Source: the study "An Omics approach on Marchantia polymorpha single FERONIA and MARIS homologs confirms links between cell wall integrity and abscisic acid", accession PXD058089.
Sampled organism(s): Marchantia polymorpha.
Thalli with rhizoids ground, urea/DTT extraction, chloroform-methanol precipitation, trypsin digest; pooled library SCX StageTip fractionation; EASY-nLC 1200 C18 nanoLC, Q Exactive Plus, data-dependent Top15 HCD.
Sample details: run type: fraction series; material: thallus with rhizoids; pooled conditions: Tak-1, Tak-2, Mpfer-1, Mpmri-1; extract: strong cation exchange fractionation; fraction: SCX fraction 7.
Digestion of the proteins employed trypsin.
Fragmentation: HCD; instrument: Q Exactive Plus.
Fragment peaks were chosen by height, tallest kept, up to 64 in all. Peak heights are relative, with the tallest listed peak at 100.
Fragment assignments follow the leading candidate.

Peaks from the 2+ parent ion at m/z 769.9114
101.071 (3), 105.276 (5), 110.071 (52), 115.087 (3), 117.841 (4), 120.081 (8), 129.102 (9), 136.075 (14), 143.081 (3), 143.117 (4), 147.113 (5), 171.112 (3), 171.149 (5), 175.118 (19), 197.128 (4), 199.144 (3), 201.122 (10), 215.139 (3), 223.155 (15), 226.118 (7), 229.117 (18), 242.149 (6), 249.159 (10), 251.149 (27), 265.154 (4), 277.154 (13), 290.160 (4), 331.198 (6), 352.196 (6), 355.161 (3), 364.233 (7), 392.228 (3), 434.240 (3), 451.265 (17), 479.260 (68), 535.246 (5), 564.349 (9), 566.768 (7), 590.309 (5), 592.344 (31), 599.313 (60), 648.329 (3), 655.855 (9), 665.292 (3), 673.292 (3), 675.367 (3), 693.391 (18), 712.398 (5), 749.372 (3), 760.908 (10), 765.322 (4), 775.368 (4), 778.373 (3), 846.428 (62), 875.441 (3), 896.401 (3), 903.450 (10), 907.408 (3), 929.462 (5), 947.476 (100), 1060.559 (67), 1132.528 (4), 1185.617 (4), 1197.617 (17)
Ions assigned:
175.118	y1
535.246	y5
648.329	y6
749.372	y7
846.428	y8
947.476	y9
1060.559	y10
1197.617	y11
599.313	y11^2
655.855	y12^2
712.398	y13^2
229.117	b2
479.260	b4
592.344	b5
693.391	b6
929.462	y9-18
590.309	y11-18^2
201.122	a2
451.265	a4
564.349	a5
760.908	parent-18^2
197.128	IT-18 internal
215.139	IT internal
223.155	LH-28 internal
251.149	LH internal
352.196	HIT internal
364.233	LLH internal
110.071	H immonium
Match: DLLHITPTISTGDR (99%)
Formula: C66H111N19O23
Monoisotopic mass: 1537.8100 Da
Explained intensity: 78%
Bond coverage: 10 of 13
Observed mass: 1537.808 Da